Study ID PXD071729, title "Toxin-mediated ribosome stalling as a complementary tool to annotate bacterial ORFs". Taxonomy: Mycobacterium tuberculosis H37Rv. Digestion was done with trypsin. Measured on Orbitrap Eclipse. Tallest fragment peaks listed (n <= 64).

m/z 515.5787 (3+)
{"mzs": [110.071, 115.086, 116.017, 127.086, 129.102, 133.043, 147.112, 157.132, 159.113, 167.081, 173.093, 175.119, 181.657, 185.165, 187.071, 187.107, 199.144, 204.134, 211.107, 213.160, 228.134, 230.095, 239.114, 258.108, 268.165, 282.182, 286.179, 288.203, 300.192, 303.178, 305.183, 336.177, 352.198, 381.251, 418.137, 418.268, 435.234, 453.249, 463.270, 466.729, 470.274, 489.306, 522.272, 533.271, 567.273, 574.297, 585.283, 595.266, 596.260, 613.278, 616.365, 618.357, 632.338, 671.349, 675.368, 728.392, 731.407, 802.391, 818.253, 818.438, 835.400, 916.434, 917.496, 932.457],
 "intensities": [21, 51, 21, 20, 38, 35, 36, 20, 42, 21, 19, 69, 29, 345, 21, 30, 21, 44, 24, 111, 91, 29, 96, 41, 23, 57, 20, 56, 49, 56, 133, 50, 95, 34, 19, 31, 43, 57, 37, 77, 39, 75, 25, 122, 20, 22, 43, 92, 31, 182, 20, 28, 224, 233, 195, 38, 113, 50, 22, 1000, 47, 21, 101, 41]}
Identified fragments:
- y1 +K, 147.112
- y2 +G, 204.134
- y3 +T, 305.183
- y4 +I, 418.268
- y5 +A, 489.306
- y6 +E, 618.357
- y7 +G, 675.368
- y8 +C[Carbamidomethyl], 835.400
- y9 +P, 932.457
- y9²⁺, 466.729
- b2 +TH, 239.114
- b3 +L, 352.198
- b4 +T, 453.249
- b5 +C[Carbamidomethyl], 613.278
- y1-H2O, 129.102
- y2-NH3, 187.107
- b4-H2O, 435.234
- b5-H2O, 595.266
- a5, 585.283
- GEA internal, 258.108
- AIT-H2O internal, 268.165
- AIT internal, 286.179
- C[Carbamidomethyl]GEA internal, 418.137
- H immonium, 110.071
- C(cam) immonium, 133.043
Peptide matches: {"THLTC[Carbamidomethyl]PC[Carbamidomethyl]GEAITGK": 0.99}
Mods: carbamidomethylation on C5 and carbamidomethylation on C7 | Matched intensity: 31% | Cleavages seen: 12 of 13 | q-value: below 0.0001 | Precursor neutral mass: 1543.714 Da | Stretches of unproven order: T1-H2
Probable co-eluting peptide: IVSVVTEQR (2+, m/z 515.80): y1 175.119, b2 213.160, b3 300.192, y2 303.178, y4 533.271, y5 632.338, y6 731.407, y7 818.438